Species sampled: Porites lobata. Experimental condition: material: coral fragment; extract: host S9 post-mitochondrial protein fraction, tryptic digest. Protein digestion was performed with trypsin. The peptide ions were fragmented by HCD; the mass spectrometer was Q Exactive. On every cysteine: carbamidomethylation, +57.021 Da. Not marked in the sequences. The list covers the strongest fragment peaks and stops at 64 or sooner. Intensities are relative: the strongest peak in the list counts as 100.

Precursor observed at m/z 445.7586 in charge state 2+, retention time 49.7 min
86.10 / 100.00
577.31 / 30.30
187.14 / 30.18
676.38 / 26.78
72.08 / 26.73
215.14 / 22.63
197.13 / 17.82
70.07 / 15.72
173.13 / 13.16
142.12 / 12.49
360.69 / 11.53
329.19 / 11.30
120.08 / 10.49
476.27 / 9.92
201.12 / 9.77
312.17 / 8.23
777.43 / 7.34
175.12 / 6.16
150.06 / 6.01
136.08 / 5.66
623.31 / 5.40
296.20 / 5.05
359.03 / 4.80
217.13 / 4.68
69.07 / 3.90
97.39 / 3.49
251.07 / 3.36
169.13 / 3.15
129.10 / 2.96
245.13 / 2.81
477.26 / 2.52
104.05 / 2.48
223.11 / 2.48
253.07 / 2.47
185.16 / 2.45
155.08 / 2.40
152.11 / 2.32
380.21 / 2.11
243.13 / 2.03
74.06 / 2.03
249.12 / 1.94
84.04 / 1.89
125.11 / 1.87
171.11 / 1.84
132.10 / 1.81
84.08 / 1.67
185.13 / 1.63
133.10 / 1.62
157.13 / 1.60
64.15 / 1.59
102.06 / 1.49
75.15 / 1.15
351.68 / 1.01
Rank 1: ITVTFPGR
Reliability: 0.99
Mods: none
Elemental formula: C41H67N11O11
Monoisotopic mass: 889.5022 Da
Error: +0.6 ppm
Share of listed intensity explained: 79%
Bonds covered: 6 of 7
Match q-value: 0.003
Protein match: Serine protease (PLOB_00008936, A0ABN8QNN2)
Residues: 84-91
Neutral mass: 889.503 Da
Order taken from the database: P6-G7
Annotation:
y1 +R: 175.12
y3 +PG: 329.19
y4 +F: 476.27
y5 +T: 577.31
y6 +V: 676.38
y7 +T: 777.43
b2 +IT: 215.14
y3-17: 312.17
y7-18^2: 380.21
b2-18: 197.13
b3-18: 296.20
a2: 187.14
internal PG: 155.08
internal TV-28: 173.13
internal TV: 201.12
internal FP-28: 217.13
internal FP: 245.13
internal TF: 249.12
imm. P: 70.07
imm. V: 72.08
imm. T: 74.06
imm. L/I: 86.10
imm. F: 120.08